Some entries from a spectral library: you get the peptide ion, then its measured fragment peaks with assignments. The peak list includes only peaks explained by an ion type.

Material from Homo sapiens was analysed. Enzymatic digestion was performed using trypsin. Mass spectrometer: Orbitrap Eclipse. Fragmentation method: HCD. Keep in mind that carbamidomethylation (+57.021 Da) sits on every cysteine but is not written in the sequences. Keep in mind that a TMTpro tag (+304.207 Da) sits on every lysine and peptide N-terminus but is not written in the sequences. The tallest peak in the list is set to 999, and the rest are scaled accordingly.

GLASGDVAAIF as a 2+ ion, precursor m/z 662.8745
120.081	18	imm(F)
145.060	13	internal-SG
157.133	50	internal-LA-CO
166.086	23	y1
171.112	13	internal-VA
185.128	20	internal-LA
260.087	115	internal-SGD
279.170	37	y2
305.214	33	intact tag
331.124	32	internal-ASGD
359.156	12	internal-SGDV
362.235	32	b1
447.325	14	a2
475.319	133	b2
546.357	275	b3
615.378	14	b4-H2O
633.388	55	b4
672.400	17	b5-H2O
690.410	40	b5
787.425	29	b6-H2O
805.437	999	b6
876.511	11	a7
904.504	108	b7
975.541	116	b8
1046.578	73	b9
Chance of being right: 0.99

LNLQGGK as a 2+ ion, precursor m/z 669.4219
305.214	976	intact tag
390.302	461	a1
418.297	999	b1
451.319	572	y1
504.344	94	a2
508.340	116	y2
532.340	686	b2
565.362	653	y3
617.428	178	a3
645.423	376	b3
676.392	154	y4-NH3
693.419	383	y4
773.482	332	b4
806.503	165	y5
887.524	150	b6
920.544	271	y6
Chance of being right: 0.99